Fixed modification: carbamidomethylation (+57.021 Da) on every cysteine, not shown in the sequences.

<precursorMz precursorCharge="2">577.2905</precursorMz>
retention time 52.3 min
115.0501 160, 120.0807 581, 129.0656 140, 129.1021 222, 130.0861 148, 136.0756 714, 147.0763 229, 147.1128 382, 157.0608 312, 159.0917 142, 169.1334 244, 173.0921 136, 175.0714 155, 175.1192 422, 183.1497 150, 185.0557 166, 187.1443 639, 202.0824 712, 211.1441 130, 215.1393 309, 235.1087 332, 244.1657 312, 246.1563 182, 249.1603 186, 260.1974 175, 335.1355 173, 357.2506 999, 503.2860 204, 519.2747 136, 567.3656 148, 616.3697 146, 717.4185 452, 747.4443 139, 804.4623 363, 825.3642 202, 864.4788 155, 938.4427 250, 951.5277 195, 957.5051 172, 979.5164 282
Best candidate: SSDFTLNELK
Chance of being right: 99%
PTMs: none
Monoisotopic mass: 1152.5663 Da
Bonds covered: 7 of 9
From protein: Serotransferrin (LOC113916747, A0A6J2CBT6)
Residues: 123-132
Organism: Zalophus californianus
Observed mass: 1152.566 Da
Order not fixed by the main ion series: N7-E8
Annotation: 147.11 = y1, 260.20 = y2, 503.29 = y4, 616.37 = y5, 717.42 = y6, 864.48 = y7, 979.52 = y8, 175.07 = b2, 129.10 = y1-18, 130.09 = y1-17, 157.06 = b2-18, 147.08 = a2, 120.08 = imm(F)

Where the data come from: Taxonomy: Zalophus californianus. Recorded for this sample: material: plasma, undepleted. Proteins were subjected to digestion with trypsin. Data acquired on Orbitrap Fusion Lumos.